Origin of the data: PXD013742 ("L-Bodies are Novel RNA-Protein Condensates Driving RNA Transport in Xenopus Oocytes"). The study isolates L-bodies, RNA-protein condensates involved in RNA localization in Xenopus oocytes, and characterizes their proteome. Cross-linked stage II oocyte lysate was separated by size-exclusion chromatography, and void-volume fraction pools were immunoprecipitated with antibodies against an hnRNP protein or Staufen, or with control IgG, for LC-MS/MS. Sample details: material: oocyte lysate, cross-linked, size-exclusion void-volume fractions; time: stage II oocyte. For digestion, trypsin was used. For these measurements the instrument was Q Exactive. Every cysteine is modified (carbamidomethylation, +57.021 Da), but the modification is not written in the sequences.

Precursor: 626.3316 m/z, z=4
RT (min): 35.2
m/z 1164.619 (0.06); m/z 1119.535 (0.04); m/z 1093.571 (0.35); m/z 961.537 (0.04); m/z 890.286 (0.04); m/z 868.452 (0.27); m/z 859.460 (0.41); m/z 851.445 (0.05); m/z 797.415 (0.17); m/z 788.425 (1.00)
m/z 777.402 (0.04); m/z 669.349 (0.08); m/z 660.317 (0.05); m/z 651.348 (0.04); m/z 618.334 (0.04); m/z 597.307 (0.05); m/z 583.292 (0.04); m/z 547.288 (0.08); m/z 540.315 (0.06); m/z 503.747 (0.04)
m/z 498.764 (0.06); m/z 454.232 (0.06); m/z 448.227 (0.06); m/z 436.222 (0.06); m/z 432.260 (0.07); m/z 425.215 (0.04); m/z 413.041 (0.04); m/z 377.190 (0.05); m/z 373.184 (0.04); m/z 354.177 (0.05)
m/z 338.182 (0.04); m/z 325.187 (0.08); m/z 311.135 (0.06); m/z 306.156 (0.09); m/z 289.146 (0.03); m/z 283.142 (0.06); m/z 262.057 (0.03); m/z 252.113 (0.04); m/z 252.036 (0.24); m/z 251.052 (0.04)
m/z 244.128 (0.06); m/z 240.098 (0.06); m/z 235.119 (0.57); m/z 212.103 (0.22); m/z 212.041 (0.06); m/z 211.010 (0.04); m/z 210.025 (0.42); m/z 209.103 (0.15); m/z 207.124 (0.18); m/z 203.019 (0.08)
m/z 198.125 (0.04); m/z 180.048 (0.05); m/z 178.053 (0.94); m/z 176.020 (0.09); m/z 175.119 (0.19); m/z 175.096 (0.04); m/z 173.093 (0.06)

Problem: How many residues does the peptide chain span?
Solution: 25 residues in total.

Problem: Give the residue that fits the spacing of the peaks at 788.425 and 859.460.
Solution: The separation is 71.035, consistent with alanine (A) at residue mass 71.037.

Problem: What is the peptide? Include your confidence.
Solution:
#1 KSPNIEQAVQTAAAPHAPSTATVGR (confidence 0.99)

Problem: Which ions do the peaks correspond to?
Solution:
  175.119 y1
  198.125 b2-H2O
  244.128 int. TAA
  306.156 int. APH
  325.187 int. PNI
  377.190 int. AAPH
  432.260 y4
  454.232 int. PNIE
  498.764 y10++
  540.315 b5
  547.288 y11++
  618.334 y13++
  651.348 b6-H2O
  669.349 b6
  788.425 y8
  797.415 b7
  859.460 y9
  868.452 b8
  1093.571 y11
  1164.619 y12

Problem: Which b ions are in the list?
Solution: b5, b6, b7 and b8.

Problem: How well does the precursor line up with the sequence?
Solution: The calculated m/z comes out at 626.3319, for an error of -0.5 ppm.